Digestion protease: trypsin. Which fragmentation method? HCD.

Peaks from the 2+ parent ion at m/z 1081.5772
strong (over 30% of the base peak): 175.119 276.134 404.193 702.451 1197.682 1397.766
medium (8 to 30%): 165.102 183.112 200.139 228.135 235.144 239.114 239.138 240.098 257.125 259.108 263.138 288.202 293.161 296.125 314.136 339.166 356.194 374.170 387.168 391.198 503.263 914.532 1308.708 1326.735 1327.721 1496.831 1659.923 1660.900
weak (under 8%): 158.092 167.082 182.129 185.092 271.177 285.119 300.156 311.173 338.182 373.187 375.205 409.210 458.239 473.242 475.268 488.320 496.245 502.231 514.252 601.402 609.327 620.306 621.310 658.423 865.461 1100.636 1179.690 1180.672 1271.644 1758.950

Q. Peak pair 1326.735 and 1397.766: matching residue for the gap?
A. That is a gap of 71.031, so it matches alanine (A) (residue mass 71.037).

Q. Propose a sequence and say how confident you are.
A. FQQVYVAEPSVPDTISILR - 99%

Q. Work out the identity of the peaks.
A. 1197.682 -> y11; 276.134 -> b2; 702.451 -> y6; 404.193 -> b3; 1397.766 -> y13; 175.119 -> y1; 914.532 -> y8; 263.138 -> int VY; 1496.831 -> y14; 200.139 -> int QV-CO; 288.202 -> y2; 257.125 -> int QQ; 1326.735 -> y12; 228.135 -> int QV; 235.144 -> int VY-CO; 259.108 -> b2-NH3; 387.168 -> b3-NH3; 503.263 -> b4; 391.198 -> int QVY; 356.194 -> int QQV; 314.136 -> int EPS; 296.125 -> int EPS-H2O; 1308.708 -> y12-H2O; 1758.950 -> y16; 488.320 -> y4; 271.177 -> y2-NH3; 158.092 -> y1-NH3; 1179.690 -> y11-H2O; 475.268 -> a4; 601.402 -> y5; 300.156 -> int VAE; 1100.636 -> y10; 514.252 -> int PDTIS; 185.092 -> int PS; 167.082 -> int PS-H2O; 1180.672 -> y11-NH3

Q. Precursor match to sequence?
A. A theoretical m/z of 1081.5782 puts the error at -1.0 ppm.